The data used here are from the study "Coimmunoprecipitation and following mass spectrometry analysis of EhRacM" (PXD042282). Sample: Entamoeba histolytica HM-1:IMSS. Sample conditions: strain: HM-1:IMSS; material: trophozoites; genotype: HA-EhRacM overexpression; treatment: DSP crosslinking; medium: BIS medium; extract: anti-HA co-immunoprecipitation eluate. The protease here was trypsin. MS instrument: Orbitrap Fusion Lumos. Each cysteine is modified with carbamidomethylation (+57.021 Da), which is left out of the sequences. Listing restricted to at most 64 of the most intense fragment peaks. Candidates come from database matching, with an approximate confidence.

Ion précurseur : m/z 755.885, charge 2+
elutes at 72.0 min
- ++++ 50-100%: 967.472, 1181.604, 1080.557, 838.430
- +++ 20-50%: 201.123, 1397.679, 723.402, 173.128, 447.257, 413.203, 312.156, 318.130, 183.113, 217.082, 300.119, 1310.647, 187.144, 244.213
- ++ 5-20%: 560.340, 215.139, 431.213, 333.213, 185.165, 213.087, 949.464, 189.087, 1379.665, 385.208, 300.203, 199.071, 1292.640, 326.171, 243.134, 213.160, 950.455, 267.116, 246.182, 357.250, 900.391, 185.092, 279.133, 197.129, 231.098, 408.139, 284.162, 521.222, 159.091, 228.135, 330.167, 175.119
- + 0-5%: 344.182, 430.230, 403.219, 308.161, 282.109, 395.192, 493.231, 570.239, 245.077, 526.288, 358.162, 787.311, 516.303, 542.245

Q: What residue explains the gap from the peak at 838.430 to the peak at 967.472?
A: Delta = 129.042; match: glutamate (E) (residue mass 129.043).

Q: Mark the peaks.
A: y2 +VK (246.182), y3 +S (333.213), y4 +N (447.257), y5 +L (560.340), y6 +Y (723.402), y7 +D (838.430), y8 +E (967.472), y9 +L (1080.557), y10 +T (1181.604), y11 +E (1310.647), y12 +S (1397.679), b2 +IS (201.123), b3 +E (330.167), b4 +T (431.213), y4-NH3 (430.230), y8-H2O (949.464), y11-H2O (1292.640), y12-H2O (1379.665), b2-H2O (183.113), b3-H2O (312.156), b4-H2O (413.203), b5-H2O (526.288), a2 (173.128), a4 (403.219), int(TL-CO) (187.144), int(SE-CO) (189.087), int(TL-H2O) (197.129), int(SE-H2O) (199.071), int(ET-H2O) (213.087), int(TL) (215.139), int(SE) (217.082), int(LN) (228.135), int(ET) (231.098), int(LE) (243.134), int(ED) (245.077), int(SET-H2O) (300.119), int(SET) (318.130), int(ETL-H2O) (326.171), int(ETL) (344.182), int(LED) (358.162), int(EDY) (408.139), int(LEDY) (521.222)

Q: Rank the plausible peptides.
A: ISETLEDYLNSVK [99%]

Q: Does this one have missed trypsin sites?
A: Count: 0.

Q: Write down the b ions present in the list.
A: b2, b3 and b4.

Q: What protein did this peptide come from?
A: Cullin, putative (EHI_148160, C4LSY6), residues 210 to 222.